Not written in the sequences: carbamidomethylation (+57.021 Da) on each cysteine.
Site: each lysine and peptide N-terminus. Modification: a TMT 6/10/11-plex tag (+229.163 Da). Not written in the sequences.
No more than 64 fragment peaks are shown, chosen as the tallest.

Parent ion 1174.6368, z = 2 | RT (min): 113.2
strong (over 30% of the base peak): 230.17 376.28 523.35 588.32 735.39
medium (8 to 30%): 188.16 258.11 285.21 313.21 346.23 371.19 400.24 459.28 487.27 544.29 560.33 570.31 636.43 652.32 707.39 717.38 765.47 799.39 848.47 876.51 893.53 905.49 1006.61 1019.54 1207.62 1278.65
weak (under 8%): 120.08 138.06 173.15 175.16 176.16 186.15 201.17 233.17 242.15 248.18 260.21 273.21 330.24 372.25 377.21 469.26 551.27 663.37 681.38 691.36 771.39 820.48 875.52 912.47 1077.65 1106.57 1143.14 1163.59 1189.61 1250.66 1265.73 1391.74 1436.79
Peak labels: 376.28 is y1 | 523.35 is y2 | 636.43 is y3 | 765.47 is y4 | 893.53 is y5 | 1006.61 is y6 | 1077.65 is y7 | 1265.73 is y9 | 1436.79 is y11 | 377.21 is b1 | 551.27 is b3 | 652.32 is b4 | 799.39 is b5 | 912.47 is b6 | 875.52 is y5-H2O | 876.51 is y5-NH3 | 400.24 is b2-CH4SO | 487.27 is b3-CH4SO | 588.32 is b4-CH4SO | 735.39 is b5-CH4SO | 848.47 is b6-CH4SO | 905.49 is b7-CH4SO | 1019.54 is b8-CH4SO | 1106.57 is b9-CH4SO | 1207.62 is b10-CH4SO | 1278.65 is b11-CH4SO | 1391.74 is b12-CH4SO | 771.39 is a5 | 371.19 is int IQE | 120.08 is imm(F) | 230.17 is cleaved tag
Match: M[Oxidation]SSTFIGNSTAIQELFK
Chance of being right: 99%
Mods: oxidation on M1; Elemental formula: C99[13C]8H172N22[15N]2O32S; Monoisotopic mass: 2347.2499 Da; Error: +3.9 ppm; Bonds covered: 13 of 16; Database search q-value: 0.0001; Measured neutral mass: 2347.259 Da; Residues whose order the peaks leave open: G7-N8, S9-T10

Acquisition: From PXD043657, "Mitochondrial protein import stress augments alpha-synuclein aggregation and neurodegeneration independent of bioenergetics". Taxon: Mus musculus. Recorded for this sample: material: spinal cord, Triton X-100 insoluble fraction; extract: 0.5% Triton X-100 insoluble fraction. Digestion enzyme: trypsin. Instrument: Orbitrap Fusion Lumos.